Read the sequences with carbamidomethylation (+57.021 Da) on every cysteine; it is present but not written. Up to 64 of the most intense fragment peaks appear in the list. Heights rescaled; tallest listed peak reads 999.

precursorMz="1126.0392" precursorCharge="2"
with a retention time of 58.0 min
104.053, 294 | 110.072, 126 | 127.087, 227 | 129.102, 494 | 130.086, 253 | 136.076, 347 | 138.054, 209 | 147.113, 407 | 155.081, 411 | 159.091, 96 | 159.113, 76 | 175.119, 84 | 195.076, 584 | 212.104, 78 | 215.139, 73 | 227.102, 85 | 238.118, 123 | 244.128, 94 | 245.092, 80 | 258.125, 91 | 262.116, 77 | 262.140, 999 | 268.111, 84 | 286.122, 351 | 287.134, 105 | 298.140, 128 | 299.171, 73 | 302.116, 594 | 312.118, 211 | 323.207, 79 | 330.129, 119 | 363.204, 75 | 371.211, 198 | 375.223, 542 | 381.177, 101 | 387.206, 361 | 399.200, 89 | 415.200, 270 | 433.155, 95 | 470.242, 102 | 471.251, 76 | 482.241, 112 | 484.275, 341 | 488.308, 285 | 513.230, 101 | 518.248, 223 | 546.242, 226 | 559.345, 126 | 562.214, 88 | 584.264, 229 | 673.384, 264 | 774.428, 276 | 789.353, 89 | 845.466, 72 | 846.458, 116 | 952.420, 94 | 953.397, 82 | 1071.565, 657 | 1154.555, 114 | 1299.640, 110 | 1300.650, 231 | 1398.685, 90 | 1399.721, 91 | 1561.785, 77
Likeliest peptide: GPMIM(+15.99)SGYVNNPEATNALIDK 55% / GPM(+15.99)IMSGYVNNPEATNALIDK 45%
Too few site-determining ions to place the modification firmly.
Ion assignments (best match):
- y2, 262.14
- y10, 1071.57
- y3, 375.22
- y1-H2O, 129.10
- b2, 155.08
- y1, 147.11
- b3, 286.12
- immonium Y, 136.08
- immonium M, 104.05
- y4, 488.31
- y7, 774.43
- y6, 673.38
- y1-NH3, 130.09
- PEATNA internal, 584.26
- a2, 127.09
- b5, 546.24
- a5, 518.25
- a4, 371.21
- PEA internal, 298.14
- y5, 559.35
- b5-CH4SO, 482.24
- y12, 1299.64
- ATN internal, 287.13
- PEATN internal, 513.23
- y2-H2O, 244.13
- b9, 952.42
- a3, 258.13
- b8-CH4SO, 789.35
- b4, 399.20
- PE internal, 227.10
- b3-H2O, 268.11
- NP internal, 212.10
- y14, 1561.79
- NAL internal, 299.17
- y8, 845.47

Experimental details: Proteins were proteolysed with trypsin. Measured on Q Exactive (HCD).